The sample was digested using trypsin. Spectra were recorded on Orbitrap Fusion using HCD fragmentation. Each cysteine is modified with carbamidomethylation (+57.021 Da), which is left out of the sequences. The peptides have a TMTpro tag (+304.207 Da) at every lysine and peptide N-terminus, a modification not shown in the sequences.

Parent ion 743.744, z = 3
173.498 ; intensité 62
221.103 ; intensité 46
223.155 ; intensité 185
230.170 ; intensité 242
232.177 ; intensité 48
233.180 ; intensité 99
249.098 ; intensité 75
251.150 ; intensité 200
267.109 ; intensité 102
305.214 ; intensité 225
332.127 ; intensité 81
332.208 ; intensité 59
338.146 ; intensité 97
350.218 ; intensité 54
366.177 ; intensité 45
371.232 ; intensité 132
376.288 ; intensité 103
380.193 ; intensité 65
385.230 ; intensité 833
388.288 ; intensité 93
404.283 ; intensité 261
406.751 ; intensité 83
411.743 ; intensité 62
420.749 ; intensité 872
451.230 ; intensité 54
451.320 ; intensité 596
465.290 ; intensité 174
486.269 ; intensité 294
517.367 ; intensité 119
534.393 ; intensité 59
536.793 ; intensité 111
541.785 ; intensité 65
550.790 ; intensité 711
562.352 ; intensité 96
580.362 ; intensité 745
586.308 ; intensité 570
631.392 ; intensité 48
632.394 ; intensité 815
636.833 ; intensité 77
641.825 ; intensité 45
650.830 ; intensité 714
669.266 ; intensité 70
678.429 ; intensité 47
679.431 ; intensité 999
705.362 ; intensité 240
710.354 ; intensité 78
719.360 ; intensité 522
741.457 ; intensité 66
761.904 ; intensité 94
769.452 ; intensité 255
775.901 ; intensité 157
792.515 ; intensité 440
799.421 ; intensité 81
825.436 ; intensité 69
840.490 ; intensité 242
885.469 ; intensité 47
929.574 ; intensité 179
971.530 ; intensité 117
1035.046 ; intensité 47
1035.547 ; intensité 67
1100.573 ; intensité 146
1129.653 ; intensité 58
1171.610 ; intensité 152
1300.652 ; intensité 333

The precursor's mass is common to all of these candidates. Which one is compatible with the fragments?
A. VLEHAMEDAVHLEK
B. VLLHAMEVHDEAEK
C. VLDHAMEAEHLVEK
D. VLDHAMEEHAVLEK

Which one? C, VLDHAMEAEHLVEK. The matched b and y ions number 9 for A, 5 for B, 26 for C and 18 for D.

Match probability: 99%
Explained peaks: y3 = 679.431 | b5++ = 420.749 | b4++ = 385.230 | b3 = 632.394 | y2 = 580.362 | b9++ = 650.830 | b7++ = 550.790 | y1 = 451.320 | b8++ = 586.308 | b10++ = 719.360 | y4 = 792.515 | b9 = 1300.652 | b6++ = 486.269 | b1 = 404.283 | b4 = 769.452 | b5 = 840.490 | cleaved tag = 305.214 | int(HL) = 251.150 | int(HL-CO) = 223.155 | y5 = 929.574 | y5++ = 465.290 | b11++ = 775.901 | b8 = 1171.610 | b7 = 1100.573 | b2 = 517.367 | b6 = 971.530 | a1 = 376.288 | int(EH) = 267.109 | int(AEH) = 338.146 | y2-H2O = 562.352 | y11++ = 799.421 | int(AME) = 332.127 | b10-H2O++ = 710.354 | int(EH-H2O) = 249.098 | b12++ = 825.436 | a4 = 741.457 | b7-H2O++ = 541.785 | int(EHL) = 380.193 | b5-H2O++ = 411.743 | y7 = 1129.653 | int(HLV) = 350.218 | int(AEHL) = 451.230 | int(LDH) = 366.177 | b9-H2O++ = 641.825